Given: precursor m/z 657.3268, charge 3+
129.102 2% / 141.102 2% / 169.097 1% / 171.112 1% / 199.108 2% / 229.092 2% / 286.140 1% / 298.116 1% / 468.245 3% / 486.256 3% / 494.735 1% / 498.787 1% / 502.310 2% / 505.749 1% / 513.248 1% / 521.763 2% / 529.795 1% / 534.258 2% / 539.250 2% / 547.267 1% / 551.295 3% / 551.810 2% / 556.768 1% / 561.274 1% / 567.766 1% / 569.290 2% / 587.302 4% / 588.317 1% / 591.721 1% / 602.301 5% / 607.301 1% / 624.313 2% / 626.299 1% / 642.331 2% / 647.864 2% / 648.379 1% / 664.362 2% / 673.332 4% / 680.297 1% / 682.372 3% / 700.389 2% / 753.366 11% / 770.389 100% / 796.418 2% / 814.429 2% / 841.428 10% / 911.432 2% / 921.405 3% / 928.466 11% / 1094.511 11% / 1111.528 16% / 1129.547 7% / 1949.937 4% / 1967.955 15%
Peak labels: internal AP-CO at 141.102; internal AP at 169.097; a_2 at 171.112; b_2 at 199.108; internal NN at 229.092; b_3 at 286.140; b_5-H2O at 468.245; b_5 at 486.256; b_6-H2O at 569.290; b_6 at 587.302; y_5 at 602.301; y_6 at 673.332; b_7-H2O at 682.372; b_7 at 700.389; y_7-NH3 at 753.366; y_7 at 770.389; b_8-H2O at 796.418; b_8 at 814.429; y_8 at 841.428; b_9 at 928.466; b_11-H2O at 1111.528; b_11 at 1129.547
Rank 1: TPSTVTLNNNSAPANRANQ (prob. 0.99)
PTMs: none | Explained intensity: 72% | Protein match: Kinase D-interacting substrate of 220 kDa (KIDINS220, Q9ULH0) | Protein positions: 1679-1697 | Measured neutral mass: 1968.959 Da | Order not fixed by the main ion series: T1-P2, T4-V5, N10-S11, N15-Q19

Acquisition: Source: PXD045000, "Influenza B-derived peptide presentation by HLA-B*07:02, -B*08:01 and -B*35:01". Biological source: Homo sapiens. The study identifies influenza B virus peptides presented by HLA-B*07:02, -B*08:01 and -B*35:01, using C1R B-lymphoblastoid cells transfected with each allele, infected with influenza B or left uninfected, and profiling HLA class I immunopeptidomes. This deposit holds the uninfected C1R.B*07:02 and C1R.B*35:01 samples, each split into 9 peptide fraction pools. Sample details: strain: C1R.B*07:02; material: B-lymphoblastoid cells; genotype: transfected with HLA-B*07:02; treatment: uninfected; extract: HLA class I peptides immunopurified with W6/32 antibody; fraction: pool 7. Sample preparation did not include digestion with a protease. Note that the instrument was Q Exactive.